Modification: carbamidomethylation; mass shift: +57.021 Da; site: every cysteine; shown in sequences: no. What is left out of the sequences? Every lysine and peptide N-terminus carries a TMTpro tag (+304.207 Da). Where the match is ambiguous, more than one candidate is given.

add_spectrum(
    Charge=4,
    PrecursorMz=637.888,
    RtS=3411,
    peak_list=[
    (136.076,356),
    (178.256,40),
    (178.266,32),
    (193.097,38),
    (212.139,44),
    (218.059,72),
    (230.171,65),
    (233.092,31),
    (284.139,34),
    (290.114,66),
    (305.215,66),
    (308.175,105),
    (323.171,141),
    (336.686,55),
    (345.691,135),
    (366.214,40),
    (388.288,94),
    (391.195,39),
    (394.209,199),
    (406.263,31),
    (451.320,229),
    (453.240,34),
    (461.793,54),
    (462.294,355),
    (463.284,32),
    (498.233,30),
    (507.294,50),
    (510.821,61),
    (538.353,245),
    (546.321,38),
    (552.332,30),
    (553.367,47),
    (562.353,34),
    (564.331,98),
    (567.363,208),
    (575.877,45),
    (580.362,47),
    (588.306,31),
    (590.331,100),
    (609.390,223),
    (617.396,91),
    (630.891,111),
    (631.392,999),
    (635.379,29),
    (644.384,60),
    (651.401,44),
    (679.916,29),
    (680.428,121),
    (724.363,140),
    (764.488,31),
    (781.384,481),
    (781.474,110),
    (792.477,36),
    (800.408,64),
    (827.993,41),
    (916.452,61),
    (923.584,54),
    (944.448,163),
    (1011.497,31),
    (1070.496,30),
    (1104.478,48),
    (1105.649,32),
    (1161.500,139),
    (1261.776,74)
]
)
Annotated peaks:
- 451.320: y1 +K
- 538.353: y2 +S
- 609.390: y3 +A
- 680.428: y4 +A
- 781.474: y5 +T
- 644.384: y10 2+
- 923.584: b3 +KAD
- 462.294: b3 2+
- 510.821: b4 2+ +P
- 567.363: b5 2+ +L
- 1261.776: b6 +Q
- 631.392: b6 2+
- 679.916: b7 2+ +P
- 792.477: b9 2+ +PQ
- 827.993: b10 2+ +A
- 635.379: y10-H2O 2+
- 323.171: internal QPP
- 394.209: internal PPQA
- 507.294: internal PPQAL
- 305.215: intact tag
Peptide: KADPLQPPQALTAASK (confident, 99%)
Backbone bonds with an ion: 12 of 15; Residues whose order the peaks leave open: K1-D3, P8-Q9

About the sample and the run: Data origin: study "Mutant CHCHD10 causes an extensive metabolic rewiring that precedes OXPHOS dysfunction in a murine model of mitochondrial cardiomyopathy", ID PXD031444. The sample derives from Mus musculus. Proteins were proteolysed with trypsin. Instrument used: Orbitrap Fusion Lumos. Fragmentation used: HCD.